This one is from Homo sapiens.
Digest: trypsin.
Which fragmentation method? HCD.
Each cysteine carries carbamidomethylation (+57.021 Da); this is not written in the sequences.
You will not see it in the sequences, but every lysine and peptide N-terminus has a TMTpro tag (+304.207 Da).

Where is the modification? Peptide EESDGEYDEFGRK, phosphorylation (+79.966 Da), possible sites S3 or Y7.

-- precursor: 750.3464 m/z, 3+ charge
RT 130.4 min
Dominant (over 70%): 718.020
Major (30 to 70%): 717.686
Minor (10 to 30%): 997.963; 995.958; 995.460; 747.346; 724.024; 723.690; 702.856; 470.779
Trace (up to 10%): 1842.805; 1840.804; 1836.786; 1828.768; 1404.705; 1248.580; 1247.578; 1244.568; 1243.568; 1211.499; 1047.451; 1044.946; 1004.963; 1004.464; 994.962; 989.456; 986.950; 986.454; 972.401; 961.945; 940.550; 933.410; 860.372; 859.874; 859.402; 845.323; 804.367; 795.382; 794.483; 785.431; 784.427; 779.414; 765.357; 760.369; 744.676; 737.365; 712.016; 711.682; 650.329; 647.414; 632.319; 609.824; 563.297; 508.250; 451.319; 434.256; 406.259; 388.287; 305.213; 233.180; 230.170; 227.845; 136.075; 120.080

y9^2 at 702.856, y10^2 at 760.369 and y9 at 1404.705 will fit S3 but will not fit Y7. S3 carries the modification: EES[Phospho]DGEYDEFGRK.

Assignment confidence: 0.99
Interpreted peaks: 718.020 -> parent-H3PO4^3 13C; 717.686 -> parent-H3PO4^3; 702.856 -> y9^2; 747.346 -> b4-H3PO4; 470.779 -> y5^2; 136.075 -> imm Y; 434.256 -> b1; 451.319 -> y1; 305.213 -> whole tag; 1404.705 -> y9; 406.259 -> y4^2; 120.080 -> imm F; 647.414 -> y3-NH3; 632.319 -> b3-H3PO4; 1211.499 -> b8-H3PO4; 933.410 -> b6-H3PO4; 563.297 -> b2; 760.369 -> y10^2; 609.824 -> y7^2; 845.323 -> b4; 940.550 -> y5; 859.402 -> y12-H3PO4^2; 794.483 -> y4-NH3; 804.367 -> b5-H3PO4; 744.676 -> parent-NH3^3